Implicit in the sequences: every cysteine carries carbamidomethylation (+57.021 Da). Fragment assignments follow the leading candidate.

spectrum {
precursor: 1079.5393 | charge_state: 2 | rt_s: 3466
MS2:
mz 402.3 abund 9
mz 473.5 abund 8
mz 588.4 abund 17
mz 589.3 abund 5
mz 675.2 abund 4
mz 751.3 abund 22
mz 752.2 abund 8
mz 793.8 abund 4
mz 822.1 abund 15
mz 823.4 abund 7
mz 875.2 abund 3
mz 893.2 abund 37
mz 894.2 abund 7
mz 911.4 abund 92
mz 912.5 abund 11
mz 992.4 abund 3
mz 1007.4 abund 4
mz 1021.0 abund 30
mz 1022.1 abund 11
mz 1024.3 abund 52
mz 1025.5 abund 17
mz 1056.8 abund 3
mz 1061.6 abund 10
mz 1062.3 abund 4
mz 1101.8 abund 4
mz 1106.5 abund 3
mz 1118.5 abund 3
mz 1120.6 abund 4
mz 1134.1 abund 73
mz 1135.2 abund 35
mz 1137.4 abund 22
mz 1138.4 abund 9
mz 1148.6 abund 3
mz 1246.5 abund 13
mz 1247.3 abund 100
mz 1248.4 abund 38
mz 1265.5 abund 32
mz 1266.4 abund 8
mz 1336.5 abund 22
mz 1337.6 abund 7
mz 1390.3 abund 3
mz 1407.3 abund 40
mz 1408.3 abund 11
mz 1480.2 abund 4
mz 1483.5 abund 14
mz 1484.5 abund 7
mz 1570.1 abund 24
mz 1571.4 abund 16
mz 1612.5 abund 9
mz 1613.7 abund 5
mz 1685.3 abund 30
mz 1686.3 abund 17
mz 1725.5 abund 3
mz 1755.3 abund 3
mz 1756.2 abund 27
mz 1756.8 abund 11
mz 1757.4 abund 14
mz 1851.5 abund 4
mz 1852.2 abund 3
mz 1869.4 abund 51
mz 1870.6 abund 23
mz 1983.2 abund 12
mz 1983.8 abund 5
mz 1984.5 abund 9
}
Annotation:
402.3	y3 +LNR
588.4	y5 +DA
751.3	y6 +Y
911.4	y7 +C
1024.3	y8 +L
1137.4	y9 +L
1265.5	y10 +Q
1336.5	y11 +A
1483.5	y12 +F
1612.5	y13 +E
1725.5	y14 +L
675.2	b6
822.1	b7 +F
893.2	b8 +A
1134.1	b10 +QL
1247.3	b11 +L
1407.3	b12 +C
1685.3	b14 +YD
1756.8	b15 +A
1983.8	b17 +LN
1007.4	y8-NH3
875.2	b8-H2O
1390.3	b12-NH3
1851.5	b16-H2O
1106.5	a10
1021.0	y17-H2O++ or b9
589.3	y5 isotope
752.2	y6 isotope
912.5	y7 isotope
1135.2	b10 isotope
1138.4	y9 isotope
1248.4	b11 isotope
1266.4	y10 isotope
1337.6	y11 isotope
1408.3	b12 isotope
1484.5	y12 isotope
1613.7	y13 isotope
1686.3	b14 isotope
Rank 1: VADFLEFAQLLCYDALNR - secure, 99%
Theoretical neutral mass: 2157.0565 Da; Matched intensity: 74%; Bond coverage: 13 of 17; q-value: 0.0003; Protein's organism: Akkermansia muciniphila; Precursor neutral mass: 2157.064 Da; Residues the ladder does not order: V1-F4, L16-N17

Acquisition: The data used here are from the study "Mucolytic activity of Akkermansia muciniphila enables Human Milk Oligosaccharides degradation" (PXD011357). Biological source: Akkermansia muciniphila ATCC BAA-835. Sample conditions: strain: Muc T (ATCC BAA-835); material: cells; genotype: wild type; medium: basal medium with 0.5% purified mucin; time: 15 h. The proteins were cleaved with trypsin. Instrument and fragmentation method: LTQ Orbitrap, CID. Fragment masses are of low resolution, good to about 0.5 m/z.